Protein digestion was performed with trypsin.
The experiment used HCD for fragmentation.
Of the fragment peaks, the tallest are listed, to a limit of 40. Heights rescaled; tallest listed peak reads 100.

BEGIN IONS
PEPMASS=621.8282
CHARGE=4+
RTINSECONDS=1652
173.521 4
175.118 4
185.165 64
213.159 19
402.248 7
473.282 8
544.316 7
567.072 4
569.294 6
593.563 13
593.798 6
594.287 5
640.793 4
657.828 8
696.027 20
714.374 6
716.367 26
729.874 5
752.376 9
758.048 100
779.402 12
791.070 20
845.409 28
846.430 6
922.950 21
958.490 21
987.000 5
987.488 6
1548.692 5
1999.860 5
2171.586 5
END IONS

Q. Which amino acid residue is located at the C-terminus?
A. Arginine, R.

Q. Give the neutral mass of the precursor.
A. Using (m/z − 1.00728) × 4, the mass is 2483.284 Da.

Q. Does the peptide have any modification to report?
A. Modifications to report: none.

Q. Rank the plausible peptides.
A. LVGEIKEEEKNEKLEGDAALNR [99%]

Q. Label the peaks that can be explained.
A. 758.048 y20^3, 185.165 a2, 845.409 y8, 716.367 y7, 922.950 y16^2, 958.490 y9, 696.027 y18^3, 791.070 y21^3, 213.159 b2, 473.282 y4, 544.316 y5, 402.248 y3, 987.000 y17^2, 175.118 y1

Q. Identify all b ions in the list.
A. b2.

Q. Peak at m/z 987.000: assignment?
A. At m/z 987.000 the ion is y17^2, which denotes the last 17 residues (KEEEKNEKLEGDAALNR), charge 2+.